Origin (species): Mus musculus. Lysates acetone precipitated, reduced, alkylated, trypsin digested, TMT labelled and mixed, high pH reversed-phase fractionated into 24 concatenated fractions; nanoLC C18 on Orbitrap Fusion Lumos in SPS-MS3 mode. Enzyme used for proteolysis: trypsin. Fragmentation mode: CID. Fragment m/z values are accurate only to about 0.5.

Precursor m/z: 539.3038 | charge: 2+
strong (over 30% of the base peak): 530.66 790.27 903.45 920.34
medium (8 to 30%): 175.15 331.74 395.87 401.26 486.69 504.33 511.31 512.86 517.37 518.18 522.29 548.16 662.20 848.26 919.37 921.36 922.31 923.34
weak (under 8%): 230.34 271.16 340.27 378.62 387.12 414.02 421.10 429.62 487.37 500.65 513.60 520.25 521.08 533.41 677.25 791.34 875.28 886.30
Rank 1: [+229.1629]-GNFNQLR
Match confidence: 0.99
PTMs: a TMT 6/10/11-plex tag on the N-terminus
Chemical formula: C44[13C]4H77N14[15N]O13
Precursor mass error: +0.1 ppm
Matched intensity: 45%
Source protein: Protocadherin Fat 3 (Fat3, Q8BNA6)
Protein positions: 2663-2669
Species: Mus musculus
Order not shown by the fragments: G1-N2
Annotation: 175.15 (y1), 677.25 (y5), 401.26 (b2), 548.16 (b3), 662.20 (b4), 790.27 (b5), 903.45 (b6), 271.16 (y2-NH3), 886.30 (b6-NH3), 520.25 (a3), 530.66 (p-H2O^2)